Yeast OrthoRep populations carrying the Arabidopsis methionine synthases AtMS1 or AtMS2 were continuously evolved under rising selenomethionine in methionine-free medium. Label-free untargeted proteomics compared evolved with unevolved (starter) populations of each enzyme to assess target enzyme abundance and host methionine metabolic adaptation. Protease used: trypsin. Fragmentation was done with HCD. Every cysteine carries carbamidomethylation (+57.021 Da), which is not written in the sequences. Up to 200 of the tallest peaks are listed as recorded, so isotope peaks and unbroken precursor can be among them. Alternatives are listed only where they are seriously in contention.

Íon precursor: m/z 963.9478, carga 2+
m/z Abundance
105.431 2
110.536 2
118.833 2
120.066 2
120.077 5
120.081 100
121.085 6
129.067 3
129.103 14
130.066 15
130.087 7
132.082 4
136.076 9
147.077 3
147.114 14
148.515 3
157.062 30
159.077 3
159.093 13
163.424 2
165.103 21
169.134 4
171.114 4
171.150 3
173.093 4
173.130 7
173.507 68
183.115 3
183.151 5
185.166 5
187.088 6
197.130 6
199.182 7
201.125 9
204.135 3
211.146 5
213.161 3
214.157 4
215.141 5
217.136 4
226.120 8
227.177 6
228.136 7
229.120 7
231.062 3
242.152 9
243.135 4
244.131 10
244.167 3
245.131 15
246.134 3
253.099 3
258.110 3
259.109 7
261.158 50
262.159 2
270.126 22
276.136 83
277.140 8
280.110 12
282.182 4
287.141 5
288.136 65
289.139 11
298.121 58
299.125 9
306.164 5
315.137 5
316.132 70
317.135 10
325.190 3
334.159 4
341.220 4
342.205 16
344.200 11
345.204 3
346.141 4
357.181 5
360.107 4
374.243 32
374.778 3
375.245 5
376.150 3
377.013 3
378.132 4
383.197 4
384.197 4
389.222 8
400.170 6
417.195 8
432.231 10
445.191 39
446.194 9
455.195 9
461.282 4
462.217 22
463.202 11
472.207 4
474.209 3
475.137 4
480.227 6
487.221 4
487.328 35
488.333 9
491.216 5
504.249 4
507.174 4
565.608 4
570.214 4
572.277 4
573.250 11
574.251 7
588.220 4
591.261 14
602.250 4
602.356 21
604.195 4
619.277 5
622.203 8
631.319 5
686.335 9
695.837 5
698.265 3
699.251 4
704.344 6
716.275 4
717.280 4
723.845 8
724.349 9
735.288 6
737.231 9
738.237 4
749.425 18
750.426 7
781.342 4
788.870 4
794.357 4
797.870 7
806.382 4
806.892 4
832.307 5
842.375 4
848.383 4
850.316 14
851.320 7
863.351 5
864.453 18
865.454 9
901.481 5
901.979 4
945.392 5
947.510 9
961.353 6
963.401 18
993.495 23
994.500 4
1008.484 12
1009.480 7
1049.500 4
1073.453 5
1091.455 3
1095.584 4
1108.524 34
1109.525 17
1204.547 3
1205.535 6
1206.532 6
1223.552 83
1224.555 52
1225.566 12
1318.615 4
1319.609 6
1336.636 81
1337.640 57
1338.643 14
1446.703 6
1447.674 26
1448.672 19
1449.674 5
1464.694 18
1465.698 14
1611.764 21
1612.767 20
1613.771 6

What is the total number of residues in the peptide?
Number of residues: 15.

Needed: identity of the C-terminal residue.
Lysine [K].

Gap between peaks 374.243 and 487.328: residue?
A gap of 113.085 fits leucine or isoleucine (L/I), residue mass 113.084.

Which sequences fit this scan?
EWFQLDDEDFDLLNK [very high, 99%]

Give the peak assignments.
147.114 y1 +K
261.158 y2 +N
374.243 y3 +L
487.328 y4 +L
602.356 y5 +D
749.425 y6 +F
864.453 y7 +D
993.495 y8 +E
1108.524 y9 +D
1223.552 y10 +D
1336.636 y11 +L
1464.694 y12 +Q
1611.764 y13 +F
806.382 y13 2+
316.132 b2 +EW
463.202 b3 +F
591.261 b4 +Q
704.344 b5 +L
129.103 y1-H2O
130.087 y1-NH3
244.131 y2-NH3
1205.535 y10-H2O
1318.615 y11-H2O
1319.609 y11-NH3
1447.674 y12-NH3
723.845 y12-H2O 2+
797.870 y13-NH3 2+
298.121 b2-H2O
445.191 b3-H2O
573.250 b4-H2O
686.335 b5-H2O
288.136 a2
199.182 LL-CO internal
201.125 LD-CO internal
214.157 QL-CO internal
227.177 LL internal
228.136 LN internal
229.120 LD internal
231.062 DD internal
242.152 QL internal
276.136 FQ internal
306.164 WF-CO internal
334.159 WF internal
341.220 LLN internal
342.205 DLL internal
357.181 QLD internal
360.107 DDE internal
378.132 DFD internal
389.222 FQL internal
462.217 WFQ internal
472.207 QLDD internal
475.137 DDED internal
491.216 DFDL internal
504.249 FQLD internal
507.174 DEDF internal
120.081 immonium F
159.093 immonium W
121.085 immonium F M+1
262.159 y2 M+1
277.140 FQ internal M+1
289.139 a2 M+1
299.125 b2-H2O M+1
317.135 b2 M+1
375.245 y3 M+1
446.194 b3-H2O M+1
488.333 y4 M+1
574.251 b4-H2O M+1
724.349 y12-H2O 2+ M+1
750.426 y6 M+1
865.454 y7 M+1
994.500 y8 M+1
1109.525 y9 M+1
1206.532 y10-H2O M+1
1224.555 y10 M+1
1225.566 y10 M+2
1337.640 y11 M+1
1338.643 y11 M+2
1448.672 y12-NH3 M+1
1449.674 y12-NH3 M+2
1465.698 y12 M+1
1612.767 y13 M+1
1613.771 y13 M+2

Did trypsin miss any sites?
No missed cleavages.

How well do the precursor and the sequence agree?
The calculated m/z equals 963.9414; accordingly, the error equals +6.6 ppm.